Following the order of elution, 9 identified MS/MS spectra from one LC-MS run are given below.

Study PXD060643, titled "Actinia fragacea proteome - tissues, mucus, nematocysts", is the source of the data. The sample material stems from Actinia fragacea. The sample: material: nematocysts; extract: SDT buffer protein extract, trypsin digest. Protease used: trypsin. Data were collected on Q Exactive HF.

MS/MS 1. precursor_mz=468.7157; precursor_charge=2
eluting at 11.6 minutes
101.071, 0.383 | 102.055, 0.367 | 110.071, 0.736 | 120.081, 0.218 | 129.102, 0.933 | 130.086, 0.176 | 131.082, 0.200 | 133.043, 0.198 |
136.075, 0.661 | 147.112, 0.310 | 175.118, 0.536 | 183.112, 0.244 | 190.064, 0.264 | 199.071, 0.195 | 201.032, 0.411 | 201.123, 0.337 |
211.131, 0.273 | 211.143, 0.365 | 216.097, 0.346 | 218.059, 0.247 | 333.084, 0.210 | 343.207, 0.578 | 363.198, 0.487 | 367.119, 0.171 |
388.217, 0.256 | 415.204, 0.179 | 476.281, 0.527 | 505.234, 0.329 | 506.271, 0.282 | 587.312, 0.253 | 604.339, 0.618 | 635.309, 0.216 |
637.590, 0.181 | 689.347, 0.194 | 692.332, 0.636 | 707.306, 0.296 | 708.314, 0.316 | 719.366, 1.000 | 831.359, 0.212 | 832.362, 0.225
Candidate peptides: {"GC[Carbamidomethyl]DQLSTR": "very high"}
Elemental formula: C35H61N13O15S
Theoretical neutral mass: 935.4131 Da
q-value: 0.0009
From protein: Uncharacterized protein LOC116308751 (LOC116308751, A0A6P8JBS4)
Fragment assignments: y1 = 175.118 | y3 = 363.198 | y4 = 476.281 | y5 = 604.339 | y6 = 719.366 | b2 = 218.059 | b3 = 333.084 | y5-NH3 = 587.312 | a2 = 190.064 | imm. Q = 101.071 | imm. C(cam) = 133.043

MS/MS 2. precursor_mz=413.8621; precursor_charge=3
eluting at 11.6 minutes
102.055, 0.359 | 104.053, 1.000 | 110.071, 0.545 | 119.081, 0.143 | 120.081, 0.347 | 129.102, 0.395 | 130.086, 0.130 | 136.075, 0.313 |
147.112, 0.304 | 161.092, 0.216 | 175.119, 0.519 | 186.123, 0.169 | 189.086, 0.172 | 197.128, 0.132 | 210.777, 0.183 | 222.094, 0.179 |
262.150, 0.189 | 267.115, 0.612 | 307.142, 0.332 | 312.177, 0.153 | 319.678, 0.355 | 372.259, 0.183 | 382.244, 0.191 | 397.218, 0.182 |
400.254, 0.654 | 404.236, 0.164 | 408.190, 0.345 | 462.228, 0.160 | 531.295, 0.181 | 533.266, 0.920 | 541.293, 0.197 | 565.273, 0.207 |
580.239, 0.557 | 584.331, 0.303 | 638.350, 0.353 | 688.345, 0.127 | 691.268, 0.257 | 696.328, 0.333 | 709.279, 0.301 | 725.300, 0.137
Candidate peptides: {"KGTIMEGDTC[Carbamidomethyl]K": "very high"}
Elemental formula: C49H86N14O19S2
Theoretical neutral mass: 1238.5635 Da
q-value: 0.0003
From protein: Neurogenic locus notch homolog protein 1-like isoform X1 (LOC116305499, A0A6P8IW82)
Fragment assignments: y1 = 147.112 | y2 = 307.142 | y3 = 408.190 | y5 = 580.239 | y6 = 709.279 | b2 = 186.123 | b4 = 400.254 | b5 = 531.295 | y1-H2O = 129.102 | y1-NH3 = 130.086 | y6-H2O = 691.268 | b4-H2O = 382.244 | a4 = 372.259 | imm. E = 102.055 | imm. M = 104.053

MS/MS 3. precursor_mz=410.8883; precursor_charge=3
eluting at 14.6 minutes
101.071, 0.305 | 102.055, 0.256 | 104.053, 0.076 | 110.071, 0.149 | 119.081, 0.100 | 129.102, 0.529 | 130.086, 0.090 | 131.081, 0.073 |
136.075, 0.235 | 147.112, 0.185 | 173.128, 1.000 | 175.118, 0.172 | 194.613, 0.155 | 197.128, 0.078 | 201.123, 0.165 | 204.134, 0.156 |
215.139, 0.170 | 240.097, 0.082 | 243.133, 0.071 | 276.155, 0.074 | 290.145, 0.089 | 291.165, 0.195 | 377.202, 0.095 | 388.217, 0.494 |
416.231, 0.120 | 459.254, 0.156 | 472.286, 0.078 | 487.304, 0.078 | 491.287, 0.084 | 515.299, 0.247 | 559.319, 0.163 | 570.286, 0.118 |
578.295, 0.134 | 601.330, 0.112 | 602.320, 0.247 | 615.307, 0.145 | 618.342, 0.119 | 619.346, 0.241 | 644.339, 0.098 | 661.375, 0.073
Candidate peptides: {"KVMGVEQAPSGK": "very high"}
Elemental formula: C52H91N15O17S
Theoretical neutral mass: 1229.6438 Da
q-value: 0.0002
From protein: Large ribosomal subunit protein eL28 (LOC116294972, A0A6P8HSX0)
Fragment assignments: y1 = 147.112 | y2 = 204.134 | y3 = 291.165 | y4 = 388.217 | y4²⁺ = 194.613 | y5 = 459.254 | b4 = 416.231 | b5 = 515.299 | b6 = 644.339 | y1-H2O = 129.102 | y1-NH3 = 130.086 | y6-NH3 = 570.286 | a5 = 487.304 | imm. Q = 101.071 | imm. E = 102.055 | imm. M = 104.053

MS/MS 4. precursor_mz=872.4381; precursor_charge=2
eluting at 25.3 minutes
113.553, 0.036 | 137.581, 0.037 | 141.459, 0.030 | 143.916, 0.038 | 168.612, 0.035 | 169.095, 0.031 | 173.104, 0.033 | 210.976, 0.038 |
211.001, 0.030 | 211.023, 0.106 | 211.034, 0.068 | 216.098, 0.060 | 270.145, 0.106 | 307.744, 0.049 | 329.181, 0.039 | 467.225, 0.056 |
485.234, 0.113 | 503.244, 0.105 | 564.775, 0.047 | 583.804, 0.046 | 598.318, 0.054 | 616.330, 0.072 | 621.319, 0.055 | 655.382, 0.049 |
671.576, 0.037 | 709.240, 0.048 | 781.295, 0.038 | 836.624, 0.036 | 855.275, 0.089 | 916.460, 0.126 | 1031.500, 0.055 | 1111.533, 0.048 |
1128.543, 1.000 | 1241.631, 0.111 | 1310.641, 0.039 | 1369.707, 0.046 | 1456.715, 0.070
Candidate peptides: {"TSVSQIPDC[Carbamidomethyl]TGTRPPK": "high"}
Elemental formula: C72H122N22O26S
Theoretical neutral mass: 1742.8621 Da
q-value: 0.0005
From protein: Uncharacterized protein LOC116307005 (LOC116307005, A0A6P8J4T9)
Fragment assignments: y6 = 655.382 | y8 = 916.460 | y9 = 1031.500 | y10 = 1128.543 | y10²⁺ = 564.775 | y11 = 1241.631 | y11²⁺ = 621.319 | y12 = 1369.707 | y13 = 1456.715 | b5 = 503.244 | b6 = 616.330 | y10-NH3 = 1111.533 | b3-H2O = 270.145 | b5-H2O = 485.234 | b6-H2O = 598.318 | SQ internal = 216.098 | SQI internal = 329.181

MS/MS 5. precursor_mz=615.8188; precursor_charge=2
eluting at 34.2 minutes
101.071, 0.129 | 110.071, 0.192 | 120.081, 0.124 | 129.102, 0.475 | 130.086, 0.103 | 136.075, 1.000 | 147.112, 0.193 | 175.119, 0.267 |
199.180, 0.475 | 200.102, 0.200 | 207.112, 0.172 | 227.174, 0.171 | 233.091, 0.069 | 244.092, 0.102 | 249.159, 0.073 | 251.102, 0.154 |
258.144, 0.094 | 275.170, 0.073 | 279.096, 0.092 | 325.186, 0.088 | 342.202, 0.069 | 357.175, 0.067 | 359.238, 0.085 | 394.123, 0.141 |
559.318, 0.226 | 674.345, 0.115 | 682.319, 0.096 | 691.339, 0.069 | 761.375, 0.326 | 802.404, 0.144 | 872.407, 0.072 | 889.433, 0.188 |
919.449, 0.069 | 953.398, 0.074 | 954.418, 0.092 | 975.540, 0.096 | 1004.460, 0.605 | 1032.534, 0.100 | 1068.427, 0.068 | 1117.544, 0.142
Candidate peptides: {"ILDQSDAELAR": "very high"}
Elemental formula: C51H87N15O20
Theoretical neutral mass: 1229.6252 Da
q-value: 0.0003
From protein: ubiquitinyl hydrolase 1 (LOC116286800, A0A6P8H1G3)
Fragment assignments: y1 = 175.119 | y3 = 359.238 | y5 = 559.318 | y6 = 674.345 | y7 = 761.375 | y8 = 889.433 | y9 = 1004.460 | y10 = 1117.544 | b2 = 227.174 | b3 = 342.202 | a2 = 199.180 | LDQ internal = 357.175 | imm. Q = 101.071
Probably co-isolated: YDDM[Oxidation]VDAMQK/2 at m/z 616.25, with y1 = 147.112 | y2 = 275.170 | b2 = 279.096 | b3 = 394.123 | y6 = 691.339 | y8 = 953.398 | y9 = 1068.427

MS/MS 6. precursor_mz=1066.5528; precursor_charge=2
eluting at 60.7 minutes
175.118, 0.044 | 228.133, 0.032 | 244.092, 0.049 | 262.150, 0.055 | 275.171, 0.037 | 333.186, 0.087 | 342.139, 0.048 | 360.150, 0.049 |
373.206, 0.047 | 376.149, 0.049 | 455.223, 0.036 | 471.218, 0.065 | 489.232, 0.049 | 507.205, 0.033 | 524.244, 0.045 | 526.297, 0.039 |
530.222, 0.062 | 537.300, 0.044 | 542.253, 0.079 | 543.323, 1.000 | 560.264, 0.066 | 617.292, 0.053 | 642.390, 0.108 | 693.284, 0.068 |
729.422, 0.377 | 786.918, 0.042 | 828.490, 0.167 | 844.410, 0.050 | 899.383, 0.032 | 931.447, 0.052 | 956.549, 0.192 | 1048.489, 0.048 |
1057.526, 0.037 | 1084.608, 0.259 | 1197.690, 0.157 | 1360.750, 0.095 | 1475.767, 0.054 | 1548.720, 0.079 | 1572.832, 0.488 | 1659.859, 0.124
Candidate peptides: {"LSSGGASPDYLQQVSVPIASR": "very high"}
Elemental formula: C92H150N26O32
Theoretical neutral mass: 2131.0909 Da
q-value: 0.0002
From protein: MAM and LDL-receptor class A domain-containing protein 2-like (LOC116289314, A0A6P8HHH5)
Fragment assignments: y1 = 175.118 | y2 = 262.150 | y3 = 333.186 | y5 = 543.323 | y6 = 642.390 | y7 = 729.422 | y8 = 828.490 | y9 = 956.549 | y10 = 1084.608 | y11 = 1197.690 | y12 = 1360.750 | y13 = 1475.767 | y14 = 1572.832 | y14²⁺ = 786.918 | y15 = 1659.859 | b7 = 560.264 | b11 = 1048.489 | y5-NH3 = 526.297 | b6-H2O = 455.223 | b7-H2O = 542.253 | QV internal = 228.133 | PDY internal = 376.149 | PDYL internal = 489.232 | PDYLQ internal = 617.292

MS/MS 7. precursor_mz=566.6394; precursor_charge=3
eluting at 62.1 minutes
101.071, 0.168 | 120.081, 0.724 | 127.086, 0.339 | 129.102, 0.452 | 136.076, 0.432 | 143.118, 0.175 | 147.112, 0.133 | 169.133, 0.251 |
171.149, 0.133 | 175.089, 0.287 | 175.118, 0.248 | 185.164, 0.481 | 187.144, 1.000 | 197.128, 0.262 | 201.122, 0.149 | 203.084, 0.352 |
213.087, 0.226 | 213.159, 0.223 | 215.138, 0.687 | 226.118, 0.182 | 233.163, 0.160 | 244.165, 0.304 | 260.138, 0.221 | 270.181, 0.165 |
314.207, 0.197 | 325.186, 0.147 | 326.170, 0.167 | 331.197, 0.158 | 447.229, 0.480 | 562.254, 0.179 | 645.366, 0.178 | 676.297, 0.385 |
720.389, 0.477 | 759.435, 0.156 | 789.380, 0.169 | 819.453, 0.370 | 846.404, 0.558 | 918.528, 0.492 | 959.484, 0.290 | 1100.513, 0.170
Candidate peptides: {"AMLVGAPVIGLNDSGGAR": "high"}
Elemental formula: C72H124N22O23S
Theoretical neutral mass: 1696.8930 Da
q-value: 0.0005
From protein: Propionyl-CoA carboxylase beta chain, mitochondrial (LOC116286817, A0A6P8H929)
Fragment assignments: y1 = 175.118 | y5 = 447.229 | y6 = 562.254 | y7 = 676.297 | y8 = 789.380 | y9 = 846.404 | y10 = 959.484 | b2 = 203.084 | a2 = 175.089 | GAP internal = 226.118 | LVG internal = 270.181 | VGAP internal = 325.186

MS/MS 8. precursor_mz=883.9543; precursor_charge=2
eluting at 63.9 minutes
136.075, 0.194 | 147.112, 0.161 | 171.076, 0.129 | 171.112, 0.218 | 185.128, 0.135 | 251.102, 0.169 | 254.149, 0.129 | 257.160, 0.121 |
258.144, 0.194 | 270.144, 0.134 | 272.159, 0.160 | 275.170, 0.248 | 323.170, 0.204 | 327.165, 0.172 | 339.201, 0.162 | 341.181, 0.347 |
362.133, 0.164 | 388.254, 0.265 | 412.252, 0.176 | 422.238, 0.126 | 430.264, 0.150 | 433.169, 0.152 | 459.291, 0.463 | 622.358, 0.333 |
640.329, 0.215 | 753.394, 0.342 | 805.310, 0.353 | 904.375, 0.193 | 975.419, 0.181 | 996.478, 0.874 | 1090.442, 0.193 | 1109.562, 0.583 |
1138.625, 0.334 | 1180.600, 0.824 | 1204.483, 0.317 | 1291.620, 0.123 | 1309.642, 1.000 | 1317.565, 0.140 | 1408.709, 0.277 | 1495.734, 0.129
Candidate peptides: {"LGTSVEALNEMYALQK": "very high"}
Elemental formula: C77H127N19O26S
Theoretical neutral mass: 1765.8920 Da
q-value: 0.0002
From protein: Nesprin-1-like (LOC116308019, A0A6P8J3K3)
Fragment assignments: y1 = 147.112 | y2 = 275.170 | y3 = 388.254 | y4 = 459.291 | y5 = 622.358 | y6 = 753.394 | y8 = 996.478 | y9 = 1109.562 | y10 = 1180.600 | y11 = 1309.642 | y12 = 1408.709 | y13 = 1495.734 | b2 = 171.112 | b3 = 272.159 | y2-H2O = 257.160 | y2-NH3 = 258.144 | y11-H2O = 1291.620 | b3-H2O = 254.149 | b4-H2O = 341.181 | b7-H2O = 640.329 | AL internal = 185.128 | imm. Y = 136.075

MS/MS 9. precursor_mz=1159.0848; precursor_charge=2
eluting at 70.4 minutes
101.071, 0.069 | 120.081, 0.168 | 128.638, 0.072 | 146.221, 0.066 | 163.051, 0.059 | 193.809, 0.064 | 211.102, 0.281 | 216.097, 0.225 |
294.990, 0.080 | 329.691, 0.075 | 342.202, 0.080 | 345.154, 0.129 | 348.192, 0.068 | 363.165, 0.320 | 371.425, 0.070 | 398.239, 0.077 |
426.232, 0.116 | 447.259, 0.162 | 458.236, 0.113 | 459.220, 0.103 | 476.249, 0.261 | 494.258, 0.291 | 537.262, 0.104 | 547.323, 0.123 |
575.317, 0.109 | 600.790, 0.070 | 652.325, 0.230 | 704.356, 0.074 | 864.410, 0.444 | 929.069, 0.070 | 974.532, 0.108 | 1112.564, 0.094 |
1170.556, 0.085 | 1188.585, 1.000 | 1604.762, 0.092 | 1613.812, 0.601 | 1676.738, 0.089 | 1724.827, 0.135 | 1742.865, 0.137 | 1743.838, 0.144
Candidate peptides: {"QSFLVEPTNIPNLPDGTPSYK": "high"}
Elemental formula: C105H161N25O34
Theoretical neutral mass: 2316.1638 Da
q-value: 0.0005
From protein: Heterogeneous nuclear ribonucleoprotein L-like (LOC116303810, A0A6P8IQT7)
Fragment assignments: y4 = 494.258 | y6 = 652.325 | y8 = 864.410 | y11 = 1188.585 | y15 = 1613.812 | y16 = 1742.865 | b2 = 216.097 | b3 = 363.165 | b4 = 476.249 | b5 = 575.317 | b6 = 704.356 | y10-H2O²⁺ = 537.262 | b3-H2O = 345.154 | b4-H2O = 458.236 | b4-NH3 = 459.220 | b10-NH3 = 1112.564 | a1 = 101.071 | a5 = 547.323 | LVE internal = 342.202 | SFL internal = 348.192 | PTNI internal = 426.232 | SFLV internal = 447.259 | imm. F = 120.081